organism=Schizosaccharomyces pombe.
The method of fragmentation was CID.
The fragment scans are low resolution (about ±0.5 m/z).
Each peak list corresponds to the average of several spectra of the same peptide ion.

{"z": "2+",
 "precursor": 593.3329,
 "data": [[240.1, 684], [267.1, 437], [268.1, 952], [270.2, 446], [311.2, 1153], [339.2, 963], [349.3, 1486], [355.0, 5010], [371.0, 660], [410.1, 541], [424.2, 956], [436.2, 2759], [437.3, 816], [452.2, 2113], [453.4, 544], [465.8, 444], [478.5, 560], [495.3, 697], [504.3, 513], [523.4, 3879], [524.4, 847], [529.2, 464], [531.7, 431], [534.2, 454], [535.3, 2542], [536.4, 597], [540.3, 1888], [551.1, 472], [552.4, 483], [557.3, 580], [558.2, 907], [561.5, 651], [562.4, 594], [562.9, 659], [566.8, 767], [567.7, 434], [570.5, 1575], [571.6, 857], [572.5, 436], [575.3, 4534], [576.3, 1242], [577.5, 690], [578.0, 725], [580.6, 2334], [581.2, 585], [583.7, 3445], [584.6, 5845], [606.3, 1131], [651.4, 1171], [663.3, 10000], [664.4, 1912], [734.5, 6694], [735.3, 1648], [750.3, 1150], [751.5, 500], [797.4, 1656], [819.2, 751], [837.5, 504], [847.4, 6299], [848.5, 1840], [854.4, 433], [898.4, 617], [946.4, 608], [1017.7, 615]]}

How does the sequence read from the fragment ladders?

Precursor neutral mass is 1184.651 Da (m/z 593.3329, charge state 2+).

y series (read from the C-terminus; start 19.018, water plus a proton):
y(n) 349.3: +330.3 = a gap of unknown composition
y(n) 436.2: +86.9 = S
y(n) 535.3: +99.1 = V
y(n) 606.3: +71.0 = A
y(n) 663.3: +57.0 = G
y(n) 734.5: +71.2 = A
y(n) 847.4: +112.9 = L/I
y(n) 946.4: +99.0 = V
y(n) 1017.7: +71.3 = A
From the last y ion to the intact peptide (MH+): 168.0 = a gap, perhaps A + P

b ions, from the N-terminus, starting at a proton (1.007):
b(n) 240.1: +239.1 = a gap of unknown composition
b(n) 339.2: +99.1 = V
b(n) 452.2: +113.0 = L/I
b(n) 523.4: +71.2 = A
b(n) 651.4: +128.0 = a gap, perhaps K/Q, or A + G
b(n) 750.3: +98.9 = V
b(n) 837.5: +87.2 = S
From the last b ion to the whole peptide (MH+ - H2O): 330.1 = a gap of unknown composition

The steps fix <168.0>AVLAGAVS<330.3>, where a mass stands for residues that they leave open. L is written for L/I.

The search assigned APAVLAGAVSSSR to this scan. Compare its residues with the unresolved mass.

168.0 Da is AP, whose residues add up to 168.090.
330.3 Da is SSR, whose residues add up to 330.165.
Total: 1184.651 Da calculated, 1184.651 Da from the precursor.

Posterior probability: 99%
Fragment annotation:
240.1: b3
311.2: a4
339.2: b4
349.3: y3
424.2: a5 or y9^2
436.2: y4
437.3: y4 13C
452.2: b5
453.4: b5 13C
495.3: a6
523.4: b6
524.4: b6 13C
535.3: y5
536.4: y5 13C
552.4: a7
558.2: y12^2
584.6: precursor-H2O^2
606.3: y6
651.4: b8
663.3: y7
664.4: y7 13C
734.5: y8
750.3: b9
837.5: b10
847.4: y9
848.5: y9 13C
946.4: y10
1017.7: y11